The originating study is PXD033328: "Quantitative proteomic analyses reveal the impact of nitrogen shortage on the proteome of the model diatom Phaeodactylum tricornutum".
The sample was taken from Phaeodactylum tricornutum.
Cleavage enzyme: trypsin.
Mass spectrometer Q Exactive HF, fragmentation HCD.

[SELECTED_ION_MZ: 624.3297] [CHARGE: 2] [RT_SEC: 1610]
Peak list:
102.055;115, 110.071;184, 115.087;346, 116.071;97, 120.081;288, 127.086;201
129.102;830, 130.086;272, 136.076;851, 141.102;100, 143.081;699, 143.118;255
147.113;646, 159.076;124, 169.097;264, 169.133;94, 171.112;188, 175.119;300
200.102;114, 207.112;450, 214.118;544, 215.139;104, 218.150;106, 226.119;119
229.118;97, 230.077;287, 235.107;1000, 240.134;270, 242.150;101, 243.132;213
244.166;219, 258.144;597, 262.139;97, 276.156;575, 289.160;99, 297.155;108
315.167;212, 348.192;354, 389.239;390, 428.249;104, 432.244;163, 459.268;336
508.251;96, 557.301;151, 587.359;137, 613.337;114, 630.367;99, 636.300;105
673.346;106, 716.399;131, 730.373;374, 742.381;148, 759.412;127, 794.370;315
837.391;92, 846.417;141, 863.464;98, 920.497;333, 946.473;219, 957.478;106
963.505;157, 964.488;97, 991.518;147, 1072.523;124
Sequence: unknown
Observed mass: 1246.645 Da